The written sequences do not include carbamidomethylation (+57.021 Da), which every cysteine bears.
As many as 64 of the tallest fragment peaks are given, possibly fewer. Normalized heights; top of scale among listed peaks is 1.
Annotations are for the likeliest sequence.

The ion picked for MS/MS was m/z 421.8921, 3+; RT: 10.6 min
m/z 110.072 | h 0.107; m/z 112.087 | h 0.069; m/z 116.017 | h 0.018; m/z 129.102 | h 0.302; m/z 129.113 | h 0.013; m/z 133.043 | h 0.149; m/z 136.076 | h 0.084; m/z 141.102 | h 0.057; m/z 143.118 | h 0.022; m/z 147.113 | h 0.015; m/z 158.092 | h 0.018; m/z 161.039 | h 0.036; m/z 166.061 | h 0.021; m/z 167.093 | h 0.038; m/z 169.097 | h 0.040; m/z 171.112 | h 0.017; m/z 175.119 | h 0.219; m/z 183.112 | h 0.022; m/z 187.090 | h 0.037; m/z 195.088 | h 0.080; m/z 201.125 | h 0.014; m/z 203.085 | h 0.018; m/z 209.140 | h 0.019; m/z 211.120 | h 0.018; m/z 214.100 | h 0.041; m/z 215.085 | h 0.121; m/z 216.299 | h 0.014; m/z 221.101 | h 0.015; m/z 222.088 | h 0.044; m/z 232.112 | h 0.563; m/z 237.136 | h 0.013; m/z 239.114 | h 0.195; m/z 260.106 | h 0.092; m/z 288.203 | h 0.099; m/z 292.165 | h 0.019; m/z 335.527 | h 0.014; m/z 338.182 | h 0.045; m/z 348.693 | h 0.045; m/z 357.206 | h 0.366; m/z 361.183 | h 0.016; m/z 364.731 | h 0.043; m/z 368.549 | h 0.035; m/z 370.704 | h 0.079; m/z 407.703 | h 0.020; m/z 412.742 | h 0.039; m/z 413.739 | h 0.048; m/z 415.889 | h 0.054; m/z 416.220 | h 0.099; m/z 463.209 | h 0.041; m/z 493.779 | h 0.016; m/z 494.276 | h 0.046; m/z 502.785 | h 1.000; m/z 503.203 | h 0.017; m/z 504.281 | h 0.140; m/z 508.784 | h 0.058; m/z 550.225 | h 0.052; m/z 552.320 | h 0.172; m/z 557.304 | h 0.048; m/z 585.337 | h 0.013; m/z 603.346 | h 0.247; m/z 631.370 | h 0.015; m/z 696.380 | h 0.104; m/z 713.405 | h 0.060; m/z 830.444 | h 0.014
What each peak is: imm(R-NH3) 112.087, imm(R) 129.113, a1 133.043, imm(Y) 136.076, y1-NH3 158.092, y1 175.119, a2 232.112, b2 260.106, int. YK 292.165, y8 3+ 335.527, y6-NH3 2+ 348.693, y6 2+ 357.206, y3 361.183, y9 3+ 368.549, y7-NH3 2+ 412.742, precursor-H2O 3+ 415.889, precursor-NH3 3+ 416.220, y8-H2O 2+ 493.779, y8-NH3 2+ 494.276, y8 2+ 502.785, y9 2+ 552.320, y6-NH3 696.380, y6 713.405
What it could be:
* CVYKPVRGER (very high, 99%)
Modified residues: only the fixed ones; Formula: C54H90N18O15S; Calculated monoisotopic mass: 1262.6554 Da; Explained intensity: 59%; Bond coverage: 5 of 9; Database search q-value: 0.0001; From protein: Phosphatidylinositol 3-and 4-kinase (FRAAL2856, Q0RLV4); Species: Frankia alni; Measured neutral mass: 1262.654 Da; Stretches of unproven order: Y3-K4, P5-R7, G8-E9

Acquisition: The sample was taken from Frankia alni ACN14a. Conditions of this sample: strain: ACN14a. The proteins had been digested by trypsin. Spectrometer: Q Exactive.